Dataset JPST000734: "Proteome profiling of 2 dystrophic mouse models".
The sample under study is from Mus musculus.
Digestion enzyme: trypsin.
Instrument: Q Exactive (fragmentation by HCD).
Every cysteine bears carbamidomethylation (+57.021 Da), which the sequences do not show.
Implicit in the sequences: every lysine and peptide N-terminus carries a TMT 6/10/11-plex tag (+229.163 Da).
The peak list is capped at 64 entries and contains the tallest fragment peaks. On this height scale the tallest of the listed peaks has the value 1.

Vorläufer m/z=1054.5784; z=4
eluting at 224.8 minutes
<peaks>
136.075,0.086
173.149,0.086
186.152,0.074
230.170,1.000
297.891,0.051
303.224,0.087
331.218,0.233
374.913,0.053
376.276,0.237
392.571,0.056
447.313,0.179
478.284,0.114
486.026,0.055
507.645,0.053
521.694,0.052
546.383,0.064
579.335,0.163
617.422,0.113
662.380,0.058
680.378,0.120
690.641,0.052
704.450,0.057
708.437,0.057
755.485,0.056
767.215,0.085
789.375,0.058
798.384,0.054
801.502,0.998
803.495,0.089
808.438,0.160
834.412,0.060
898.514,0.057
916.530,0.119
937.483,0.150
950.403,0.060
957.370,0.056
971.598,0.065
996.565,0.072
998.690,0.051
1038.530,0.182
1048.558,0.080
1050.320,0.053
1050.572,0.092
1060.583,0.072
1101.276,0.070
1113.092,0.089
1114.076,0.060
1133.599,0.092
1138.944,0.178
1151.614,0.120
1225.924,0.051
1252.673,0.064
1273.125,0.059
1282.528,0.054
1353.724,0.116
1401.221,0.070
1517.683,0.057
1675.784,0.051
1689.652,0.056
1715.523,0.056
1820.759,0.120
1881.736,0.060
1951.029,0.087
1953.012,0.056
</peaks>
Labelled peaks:
230.17,intact tag
303.22,a1
331.22,b1
376.28,y1
447.31,y2
478.28,b2
546.38,y3
579.34,b3
617.42,y4
662.38,b4-H2O
680.38,b4
704.45,y5
708.44,y10++
801.50,y6
808.44,b5
898.51,y7-H2O
916.53,y7
937.48,b6
1038.53,b7
1048.56,b15++
1050.32,p-NH3++++
1050.57,p-NH3++++ 13C
1060.58,y15++
1113.09,b16++
1133.60,b8-H2O
1138.94,b24+++
1151.61,b8
1252.67,b9
Proposed sequence: TFTTQETITNAETAKEWFLEAAKDPSAVAK
Certainty: very strong
Other candidates: none found
Chemical formula: C179[13C]16H308N40[15N]4O58; Calculated monoisotopic mass: 4214.2922 Da; Precursor mass error: -1.8 ppm; Share of listed intensity explained: 68%; Cleavages seen: 19 of 29; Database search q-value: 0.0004; Neutral mass: 4214.284 Da